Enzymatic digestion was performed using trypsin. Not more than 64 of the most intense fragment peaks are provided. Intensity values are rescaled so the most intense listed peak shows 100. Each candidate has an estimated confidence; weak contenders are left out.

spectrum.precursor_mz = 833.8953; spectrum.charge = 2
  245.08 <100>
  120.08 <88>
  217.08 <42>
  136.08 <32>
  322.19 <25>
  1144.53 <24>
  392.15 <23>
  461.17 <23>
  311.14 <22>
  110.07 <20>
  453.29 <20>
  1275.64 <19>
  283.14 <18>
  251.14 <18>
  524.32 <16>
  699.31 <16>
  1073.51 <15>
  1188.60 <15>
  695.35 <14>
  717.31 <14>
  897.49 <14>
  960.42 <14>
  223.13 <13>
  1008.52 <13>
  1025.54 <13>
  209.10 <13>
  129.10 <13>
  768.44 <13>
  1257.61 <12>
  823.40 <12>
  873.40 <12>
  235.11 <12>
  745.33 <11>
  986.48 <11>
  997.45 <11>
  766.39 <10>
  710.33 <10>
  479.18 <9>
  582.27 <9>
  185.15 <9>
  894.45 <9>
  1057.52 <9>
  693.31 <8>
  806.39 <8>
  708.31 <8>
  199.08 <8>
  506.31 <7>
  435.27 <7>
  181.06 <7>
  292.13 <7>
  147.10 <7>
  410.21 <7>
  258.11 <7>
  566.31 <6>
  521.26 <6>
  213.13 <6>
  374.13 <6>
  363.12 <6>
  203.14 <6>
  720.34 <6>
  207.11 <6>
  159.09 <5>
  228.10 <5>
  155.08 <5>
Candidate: DEFSYQEMIAHLAL
Certainty: 99%
Alternative assignments: -
Calculated monoisotopic mass: 1665.7709 Da; Precursor error: +3.1 ppm; Explained intensity: 58%; Bond coverage: 9 of 13; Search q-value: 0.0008
Ions assigned:
* 245.08 = b2
* 120.08 = imm F
* 217.08 = a2
* 136.08 = imm Y
* 322.19 = int IAH
* 392.15 = b3
* 461.17 = b4-H2O
* 110.07 = imm H
* 453.29 = y4
* 1275.64 = y11
* 524.32 = y5
* 1188.60 = y10
* 897.49 = y8
* 1008.52 = y9-NH3
* 1025.54 = y9
* 209.10 = int AH
* 768.44 = y7
* 1257.61 = y11-H2O
* 235.11 = int FS
* 479.18 = b4
* 435.27 = y4-H2O
* 292.13 = int YQ
* 258.11 = int QE
* 374.13 = b3-H2O
* 203.14 = y2
* 207.11 = int FS-CO